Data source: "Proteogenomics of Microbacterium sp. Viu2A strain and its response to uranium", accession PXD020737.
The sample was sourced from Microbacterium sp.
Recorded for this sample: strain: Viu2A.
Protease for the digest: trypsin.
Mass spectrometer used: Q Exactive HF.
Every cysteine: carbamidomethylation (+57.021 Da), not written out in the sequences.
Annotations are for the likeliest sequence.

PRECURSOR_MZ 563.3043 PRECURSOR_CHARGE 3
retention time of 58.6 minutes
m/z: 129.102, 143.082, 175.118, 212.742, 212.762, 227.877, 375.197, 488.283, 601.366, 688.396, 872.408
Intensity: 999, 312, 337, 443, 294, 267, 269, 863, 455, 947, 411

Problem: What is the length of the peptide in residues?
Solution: The peptide is 15 residues long.

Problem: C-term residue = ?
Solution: R (arginine).

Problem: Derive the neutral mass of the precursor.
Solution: 1686.891 Da, obtained as 3 × (m/z − 1.00728).

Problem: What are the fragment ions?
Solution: b2+ = 143.08; y1+ = 175.12; y3+ = 375.20; y4+ = 488.28; y5+ = 601.37; y6+ = 688.40; b8+ = 872.41

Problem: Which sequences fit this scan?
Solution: AASLRDEEKSLLAER (99%)

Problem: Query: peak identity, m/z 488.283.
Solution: m/z 488.283 corresponds to y4+, i.e. the last 4 residues (LAER), charge 1+.

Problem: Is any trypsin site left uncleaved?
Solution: 2 found, after R5 and K9.